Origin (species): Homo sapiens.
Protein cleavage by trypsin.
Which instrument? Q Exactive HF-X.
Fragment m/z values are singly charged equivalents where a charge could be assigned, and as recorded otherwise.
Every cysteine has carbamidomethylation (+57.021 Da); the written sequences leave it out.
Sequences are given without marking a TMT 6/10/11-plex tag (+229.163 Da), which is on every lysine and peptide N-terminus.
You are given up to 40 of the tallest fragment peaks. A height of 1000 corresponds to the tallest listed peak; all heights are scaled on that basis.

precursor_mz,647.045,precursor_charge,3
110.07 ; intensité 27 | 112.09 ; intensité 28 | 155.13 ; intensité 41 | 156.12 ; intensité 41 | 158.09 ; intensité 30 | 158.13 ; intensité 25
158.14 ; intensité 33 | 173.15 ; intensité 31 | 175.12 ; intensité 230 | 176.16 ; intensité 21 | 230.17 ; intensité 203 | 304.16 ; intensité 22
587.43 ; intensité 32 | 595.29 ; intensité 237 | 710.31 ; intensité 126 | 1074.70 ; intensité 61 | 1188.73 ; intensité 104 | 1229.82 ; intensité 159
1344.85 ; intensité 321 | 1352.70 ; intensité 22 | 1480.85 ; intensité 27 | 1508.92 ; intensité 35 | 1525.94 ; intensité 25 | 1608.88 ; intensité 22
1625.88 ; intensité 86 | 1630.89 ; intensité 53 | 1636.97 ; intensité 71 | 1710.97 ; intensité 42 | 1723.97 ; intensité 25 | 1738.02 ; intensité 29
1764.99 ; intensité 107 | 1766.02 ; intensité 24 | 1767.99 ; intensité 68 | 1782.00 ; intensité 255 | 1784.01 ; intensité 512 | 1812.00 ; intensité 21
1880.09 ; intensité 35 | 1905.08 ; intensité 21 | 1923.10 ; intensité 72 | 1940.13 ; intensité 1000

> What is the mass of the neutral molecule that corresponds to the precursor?
The calculation (m/z − 1.00728) × 3 returns 1938.113 Da.

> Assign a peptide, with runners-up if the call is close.
KGKLDDYQER, 0.99

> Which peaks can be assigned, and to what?
y1: 175.12
y2: 304.16
y4: 595.29
y5: 710.31
y9: 1352.70
b1: 587.43
b5: 1229.82
b6: 1344.85
y1-NH3: 158.09
immonium R-NH3: 112.09
intact tag: 230.17

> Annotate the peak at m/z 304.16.
Peak at m/z 304.16, assigned y2: the last 2 residues (ER), charge 1+.

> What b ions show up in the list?
b1, b5 and b6.

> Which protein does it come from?
Caprin-1 (CAPRIN1, Q14444), residues 72 to 81.

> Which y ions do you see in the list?
y1, y2, y4, y5 and y9.